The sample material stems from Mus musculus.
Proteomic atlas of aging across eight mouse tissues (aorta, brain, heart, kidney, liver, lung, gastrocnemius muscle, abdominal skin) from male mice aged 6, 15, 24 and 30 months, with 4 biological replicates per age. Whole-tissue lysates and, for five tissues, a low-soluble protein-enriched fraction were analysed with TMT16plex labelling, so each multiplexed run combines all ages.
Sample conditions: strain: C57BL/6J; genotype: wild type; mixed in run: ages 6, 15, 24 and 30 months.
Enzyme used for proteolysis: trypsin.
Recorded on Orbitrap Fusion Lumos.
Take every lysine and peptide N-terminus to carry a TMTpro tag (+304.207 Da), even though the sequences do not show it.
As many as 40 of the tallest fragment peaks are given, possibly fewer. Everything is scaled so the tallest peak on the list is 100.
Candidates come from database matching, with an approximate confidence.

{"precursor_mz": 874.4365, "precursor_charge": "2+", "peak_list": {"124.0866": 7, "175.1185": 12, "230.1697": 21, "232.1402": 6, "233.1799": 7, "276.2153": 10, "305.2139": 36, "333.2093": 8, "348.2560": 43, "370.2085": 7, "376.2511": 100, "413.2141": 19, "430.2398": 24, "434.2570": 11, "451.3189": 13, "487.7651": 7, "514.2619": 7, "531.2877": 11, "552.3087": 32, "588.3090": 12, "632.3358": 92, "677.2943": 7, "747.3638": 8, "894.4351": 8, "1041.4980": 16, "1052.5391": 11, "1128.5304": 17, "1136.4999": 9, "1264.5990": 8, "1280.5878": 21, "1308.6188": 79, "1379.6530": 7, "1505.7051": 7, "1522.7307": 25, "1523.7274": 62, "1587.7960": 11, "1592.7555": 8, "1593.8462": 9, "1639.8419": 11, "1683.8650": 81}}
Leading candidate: APM(ox)SFFDTTPTGR, probability 0.99
PTMs: oxidation on M3
Chemical formula: C71[13C]7H119N17[15N]2O24S
Calculated monoisotopic mass: 1746.8572 Da
Error: +0.7 ppm
Explained intensity: 55%
Backbone bonds with an ion: 10 of 12
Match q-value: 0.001
Observed mass: 1746.858 Da
Annotated peaks:
ion	m/z
y1	175.1185
y2	232.1402
intact tag	305.2139
a1	348.2560
b1	376.2511
y4-NH3	413.2141
y4	430.2398
y5-NH3	514.2619
y5	531.2877
y6	632.3358
y7	747.3638
y8	894.4351
y9	1041.4980
b7-CH4SO	1052.5391
y10	1128.5304
y12-CH4SO	1308.6188